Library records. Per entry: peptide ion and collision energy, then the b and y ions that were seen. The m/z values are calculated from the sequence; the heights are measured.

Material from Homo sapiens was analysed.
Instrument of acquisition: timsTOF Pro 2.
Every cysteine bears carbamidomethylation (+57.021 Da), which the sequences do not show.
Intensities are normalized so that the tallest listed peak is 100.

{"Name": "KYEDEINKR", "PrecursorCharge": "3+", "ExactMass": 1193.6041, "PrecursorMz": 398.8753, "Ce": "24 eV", "peaks": {"265.674": [6, "y4^2"],"292.166": [4, "b2"],"303.214": [2, "y2"],"330.195": [11, "y5^2"],"333.142": [1, "b5^2"],"387.709": [18, "y6^2"],"417.257": [50, "y3"],"421.208": [6, "b3"],"452.230": [16, "y7^2"],"510.753": [4, "b8^2"],"530.341": [70, "y4"],"533.762": [77, "y8^2"],"536.235": [38, "b4"],"659.383": [41, "y5"],"665.278": [52, "b5"],"774.410": [100, "y6"],"778.362": [7, "b6"],"892.405": [3, "b7"],"903.453": [61, "y7"]}}

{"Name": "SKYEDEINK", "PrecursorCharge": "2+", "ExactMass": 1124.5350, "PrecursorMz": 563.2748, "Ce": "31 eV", "peaks": {"216.134": [27, "b2"],"379.198": [50, "b3"],"503.282": [41, "y4"],"618.309": [19, "y5"],"747.352": [39, "y6"],"752.310": [14, "b6"],"865.394": [33, "b7"],"910.415": [100, "y7"]}}

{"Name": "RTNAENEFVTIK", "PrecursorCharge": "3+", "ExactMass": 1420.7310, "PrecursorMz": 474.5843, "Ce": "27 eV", "peaks": {"361.245": [15, "y3"],"372.199": [100, "b3"],"443.236": [83, "b4"],"460.313": [42, "y4"],"531.254": [5, "b9^2"],"572.279": [31, "b5"],"607.381": [71, "y5"],"686.322": [47, "b6"],"736.424": [34, "y6"],"815.364": [40, "b7"],"850.467": [56, "y7"],"962.433": [40, "b8"],"979.509": [32, "y8"]}}

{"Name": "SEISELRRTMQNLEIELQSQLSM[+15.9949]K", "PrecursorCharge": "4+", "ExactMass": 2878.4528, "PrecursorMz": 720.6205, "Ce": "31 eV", "peaks": {"355.181": [62, "y6^2"],"381.180": [22, "y3"],"419.210": [43, "y7^2"],"475.752": [48, "y8^2"],"494.264": [47, "y4"],"622.323": [16, "y5"],"659.325": [16, "b6"],"666.340": [45, "b11^2"],"709.355": [100, "y6"],"723.362": [35, "b12^2"],"779.904": [30, "b13^2"],"837.413": [62, "y7"],"838.930": [4, "y14^2"],"844.425": [48, "b14^2"],"900.967": [51, "b15^2"],"950.498": [23, "y8"],"965.489": [47, "b16^2"],"1022.031": [56, "b17^2"],"1079.540": [30, "y9"],"1086.060": [34, "b18^2"],"1129.576": [21, "b19^2"],"1192.624": [12, "y10"],"1193.605": [46, "b20^2"]}}